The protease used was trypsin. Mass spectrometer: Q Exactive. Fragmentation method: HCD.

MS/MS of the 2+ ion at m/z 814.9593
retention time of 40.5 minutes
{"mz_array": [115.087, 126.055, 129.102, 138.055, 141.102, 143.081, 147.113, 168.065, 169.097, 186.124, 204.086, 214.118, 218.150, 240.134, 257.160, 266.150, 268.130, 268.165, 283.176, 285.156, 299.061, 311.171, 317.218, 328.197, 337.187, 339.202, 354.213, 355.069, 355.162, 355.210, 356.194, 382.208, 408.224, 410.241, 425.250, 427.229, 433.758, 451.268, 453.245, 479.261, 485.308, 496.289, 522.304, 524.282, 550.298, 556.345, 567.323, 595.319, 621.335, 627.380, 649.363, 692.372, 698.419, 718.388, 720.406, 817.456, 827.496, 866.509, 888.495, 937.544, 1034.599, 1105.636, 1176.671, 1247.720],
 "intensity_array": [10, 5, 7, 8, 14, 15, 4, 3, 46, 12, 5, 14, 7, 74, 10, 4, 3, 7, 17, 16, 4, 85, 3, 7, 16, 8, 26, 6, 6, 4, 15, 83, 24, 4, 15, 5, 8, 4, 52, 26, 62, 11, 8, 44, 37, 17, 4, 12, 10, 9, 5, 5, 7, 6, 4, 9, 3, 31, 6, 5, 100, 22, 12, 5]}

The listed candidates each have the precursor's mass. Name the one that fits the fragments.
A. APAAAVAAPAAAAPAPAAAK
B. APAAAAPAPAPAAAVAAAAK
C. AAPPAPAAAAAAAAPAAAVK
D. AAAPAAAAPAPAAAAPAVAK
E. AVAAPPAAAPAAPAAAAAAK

Candidate D: AAAPAAAAPAPAAAAPAVAK. How many b and y ions does each candidate match? 8 for A, 12 for B, 10 for C, 22 for D and 7 for E.

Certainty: confident
Explained peaks:
  1034.60 y12
  311.17 b4
  382.21 b5
  240.13 internal-AAP
  485.31 y5
  453.25 b6
  169.10 internal-AP
  524.28 b7
  866.51 y10
  354.21 a5
  479.26 internal-PAAAAP
  408.22 internal-PAPAA
  1105.64 y13
  283.18 a4
  556.35 y6
  285.16 internal-AAAA
  337.19 internal-APAP
  425.25 a6
  143.08 b2
  141.10 internal-AP-CO
  214.12 b3
  1176.67 y14
  186.12 a3
  595.32 b8
  496.29 a7
  115.09 a2
  627.38 y7
  433.76 y10++
  339.20 internal-APAV
  129.10 y1-H2O
  218.15 y2
  268.17 internal-PAV
  698.42 y8
  1247.72 y15
  937.54 y11
  692.37 b9
  147.11 y1
  266.15 internal-PAP
  567.32 a8
  317.22 y3